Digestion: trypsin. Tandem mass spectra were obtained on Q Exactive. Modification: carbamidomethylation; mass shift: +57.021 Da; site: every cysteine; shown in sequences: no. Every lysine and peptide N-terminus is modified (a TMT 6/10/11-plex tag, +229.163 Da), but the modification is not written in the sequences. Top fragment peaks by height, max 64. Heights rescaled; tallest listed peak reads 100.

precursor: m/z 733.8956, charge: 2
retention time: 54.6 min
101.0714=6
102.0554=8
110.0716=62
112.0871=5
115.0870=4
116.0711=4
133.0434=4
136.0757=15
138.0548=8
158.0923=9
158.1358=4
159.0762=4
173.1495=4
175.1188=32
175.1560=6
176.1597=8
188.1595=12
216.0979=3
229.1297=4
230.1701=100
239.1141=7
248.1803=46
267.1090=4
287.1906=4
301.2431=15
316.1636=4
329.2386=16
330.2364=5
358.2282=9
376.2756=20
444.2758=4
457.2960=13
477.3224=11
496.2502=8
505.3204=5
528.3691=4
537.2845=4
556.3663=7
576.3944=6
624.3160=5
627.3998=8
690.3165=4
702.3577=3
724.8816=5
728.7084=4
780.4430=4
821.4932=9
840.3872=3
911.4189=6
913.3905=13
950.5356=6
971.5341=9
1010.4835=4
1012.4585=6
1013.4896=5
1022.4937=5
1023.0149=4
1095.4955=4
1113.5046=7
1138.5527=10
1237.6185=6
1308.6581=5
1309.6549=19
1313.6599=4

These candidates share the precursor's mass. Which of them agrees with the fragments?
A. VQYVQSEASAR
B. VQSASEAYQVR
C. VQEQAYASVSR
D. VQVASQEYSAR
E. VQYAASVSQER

Best fit: D
b and y ions with a match: 5 for A, 5 for B, 5 for C, 11 for D and 5 for E.

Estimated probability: 99%
Fragment assignments: 101.0714 is imm(Q); 102.0554 is imm(E); 112.0871 is imm(R-NH3); 136.0757 is imm(Y); 158.0923 is y1-NH3; 175.1188 is y1; 229.1297 is y2-NH3; 230.1701 is whole tag; 301.2431 is a1; 316.1636 is y3-NH3; 329.2386 is b1; 457.2960 is b2; 496.2502 is y4; 528.3691 is a3; 556.3663 is b3; 627.3998 is b4; 724.8816 is precursor-H2O++; 840.3872 is y7; 911.4189 is y8; 971.5341 is b7; 1010.4835 is y9; 1138.5527 is y10
Another precursor seems to contribute: GSYSCEVTHEGSTVTK (3+), giving 376.2756 is y1; 477.3224 is y2; 537.2845 is b3; 576.3944 is y3; 624.3160 is b4; 821.4932 is y6; 913.3905 is b6; 950.5356 is y7; 1012.4585 is b7; 1113.5046 is b8